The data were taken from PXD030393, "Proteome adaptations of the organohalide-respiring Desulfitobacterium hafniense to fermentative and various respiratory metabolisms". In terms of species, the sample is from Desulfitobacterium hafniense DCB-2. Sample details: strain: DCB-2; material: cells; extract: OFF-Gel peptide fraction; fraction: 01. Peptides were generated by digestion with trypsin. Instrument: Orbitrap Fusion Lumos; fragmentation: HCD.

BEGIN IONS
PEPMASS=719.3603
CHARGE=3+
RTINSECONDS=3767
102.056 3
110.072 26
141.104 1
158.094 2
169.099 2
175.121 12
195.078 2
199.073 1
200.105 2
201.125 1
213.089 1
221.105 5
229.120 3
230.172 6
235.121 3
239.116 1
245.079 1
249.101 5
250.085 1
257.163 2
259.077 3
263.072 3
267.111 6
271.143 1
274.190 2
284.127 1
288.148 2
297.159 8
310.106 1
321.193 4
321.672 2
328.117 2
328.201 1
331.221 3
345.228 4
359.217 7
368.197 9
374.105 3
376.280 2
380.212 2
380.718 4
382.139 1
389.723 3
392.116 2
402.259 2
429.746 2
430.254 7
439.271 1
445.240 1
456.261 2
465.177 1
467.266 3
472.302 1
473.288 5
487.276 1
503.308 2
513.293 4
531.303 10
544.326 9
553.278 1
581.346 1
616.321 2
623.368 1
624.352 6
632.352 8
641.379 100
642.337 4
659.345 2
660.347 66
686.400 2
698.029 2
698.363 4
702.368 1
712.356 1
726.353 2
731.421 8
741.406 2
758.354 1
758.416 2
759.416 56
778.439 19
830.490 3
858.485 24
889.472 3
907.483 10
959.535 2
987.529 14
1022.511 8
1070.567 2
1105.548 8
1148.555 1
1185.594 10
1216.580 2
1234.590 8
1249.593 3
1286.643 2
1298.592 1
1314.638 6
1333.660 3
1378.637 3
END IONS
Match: [TMT6plex]-EATEVVEM[Oxidation]DEHPAQAVR (prob. 0.99)
Modifications: a TMT 6/10/11-plex tag on the N-terminus and oxidation on M8
Monoisotopic mass: 2155.0418 Da
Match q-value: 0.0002
Species: Desulfitobacterium hafniense
Observed mass: 2155.059 Da
Assigned peaks: y6 at 641.379, b4 at 660.347, b5 at 759.416, imm. H at 110.072, b6 at 858.485, y7 at 778.439, b7 at 987.529, y1 at 175.121, b9-64 at 1185.594, b3 at 531.303, y8 at 907.483, y5 at 544.326, internal-PAQA at 368.197, internal-PAQ at 297.159, y10-64 at 1105.548, y11-64 at 1234.590, a4 at 632.352, a5 at 731.421, y9 at 1022.511, b1 at 359.217, b2 at 430.254, y6-17 at 624.352, tag ion at 230.172, b10-64 at 1314.638, internal-EH at 267.111, y4 at 473.288, internal-EH-18 at 249.101, y3 at 345.228, p-64^3+ isotope at 698.363, b4-18 at 642.337, b3-18 at 513.293, y6^2+ at 321.193, imm. E at 102.056, y7^2+ at 389.723, a6 at 830.490, y12-64 at 1333.660, internal-PAQAV at 467.266, internal-EM[Oxidation]D-18 at 374.105, a1 at 331.221, internal-HP at 235.121, y8-18 at 889.472, b9 at 1249.593, internal-M[Oxidation]D at 263.072, internal-EV at 229.120, b10 at 1378.637, internal-EM[Oxidation]D at 392.116, y1-17 at 158.094, p-64^3+ at 698.029, a7 at 959.535, y2 at 274.190, b8-64 at 1070.567, y2-17 at 257.163, y4-17 at 456.261, a3 at 503.308, internal-AQ at 200.105, internal-PA at 169.099, a2 at 402.259, b5-18 at 741.406, internal-AQA at 271.143, internal-DEH at 382.139, internal-EH-28 at 239.116, internal-DE at 245.079, internal-EV-28 at 201.125, internal-PA-28 at 141.104, y3-17 at 328.201, y8-18^2+ at 445.240, y11 at 1298.592, b11^2+ at 758.354